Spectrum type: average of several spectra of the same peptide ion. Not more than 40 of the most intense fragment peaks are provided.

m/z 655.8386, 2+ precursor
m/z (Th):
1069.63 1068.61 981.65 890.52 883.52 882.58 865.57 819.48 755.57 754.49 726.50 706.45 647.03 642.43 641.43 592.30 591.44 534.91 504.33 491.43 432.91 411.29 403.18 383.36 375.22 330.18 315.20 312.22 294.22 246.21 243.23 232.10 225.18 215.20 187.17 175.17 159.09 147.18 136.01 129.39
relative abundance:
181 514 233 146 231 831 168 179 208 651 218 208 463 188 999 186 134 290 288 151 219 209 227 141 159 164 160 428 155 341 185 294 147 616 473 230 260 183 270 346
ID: ELSVQIHEEAR
Match confidence: firm
Calculated mass: 1309.6626 Da
Intensity explained: 70%
Backbone bonds with an ion: 10 of 10
Order not fixed by the main ion series: none
Fragment assignments: y1 at 175.17; a2 at 215.20; b2-18 at 225.18; b2 at 243.23; y2 at 246.21; b3-18 at 312.22; b3 at 330.18; y3 at 375.22; b4-18 at 411.29; y7-18^2 at 432.91; y8^2 at 491.43; y4 at 504.33; y9^2 at 534.91; y10^2 at 591.44; y5 at 641.43; y5 iso1 at 642.43; prec-18^2 at 647.03; y6 at 754.49; y6 iso1 at 755.57; y7-17 at 865.57; y7 at 882.58; y7 iso1 at 883.52; y8 at 981.65; y9 at 1068.61; y9 iso1 at 1069.63

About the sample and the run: Species of origin: Zea mays. The spectra were recorded with HCD fragmentation. MS2 resolution: low (0.5 m/z tolerance).